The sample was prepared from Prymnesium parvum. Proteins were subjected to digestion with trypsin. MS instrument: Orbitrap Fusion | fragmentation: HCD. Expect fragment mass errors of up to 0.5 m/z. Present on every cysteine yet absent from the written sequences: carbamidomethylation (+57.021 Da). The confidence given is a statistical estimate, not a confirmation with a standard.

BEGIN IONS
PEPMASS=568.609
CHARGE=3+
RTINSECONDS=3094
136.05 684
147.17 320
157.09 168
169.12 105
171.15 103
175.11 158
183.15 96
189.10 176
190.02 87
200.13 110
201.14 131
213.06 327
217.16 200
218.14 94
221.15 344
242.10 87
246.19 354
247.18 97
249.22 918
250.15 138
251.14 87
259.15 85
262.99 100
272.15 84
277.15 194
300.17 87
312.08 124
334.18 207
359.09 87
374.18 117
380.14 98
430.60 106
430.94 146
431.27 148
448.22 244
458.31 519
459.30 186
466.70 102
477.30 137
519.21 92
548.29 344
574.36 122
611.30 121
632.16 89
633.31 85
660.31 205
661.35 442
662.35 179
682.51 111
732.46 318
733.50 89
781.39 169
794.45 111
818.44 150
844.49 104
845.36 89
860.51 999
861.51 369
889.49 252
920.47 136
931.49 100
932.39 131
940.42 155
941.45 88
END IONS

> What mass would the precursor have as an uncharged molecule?
Subtract 1.00728 from the m/z and multiply the result by 3: 1702.805 Da.

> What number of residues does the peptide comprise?
A total of 15 residues.

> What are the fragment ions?
b7	860.51
y4	458.31
b7 iso1	861.51
y2	246.19
y1	147.17
y6	660.31
y4 iso1	459.30
b7²⁺	430.94
y8	844.49
b8	931.49
b3	380.14
b4²⁺	259.15

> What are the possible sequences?
LHEHDLDAISDPDVK
Posterior probability: 0.99
Runners-up: none found

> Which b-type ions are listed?
b3, b4, b7 and b8.

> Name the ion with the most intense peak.
What appears at m/z 860.51 is b7, namely the first 7 residues (LHEHDLD), charge 1+.

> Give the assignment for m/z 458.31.
m/z 458.31: y4, the last 4 residues (PDVK), charge 1+.

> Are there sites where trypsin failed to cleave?
Zero.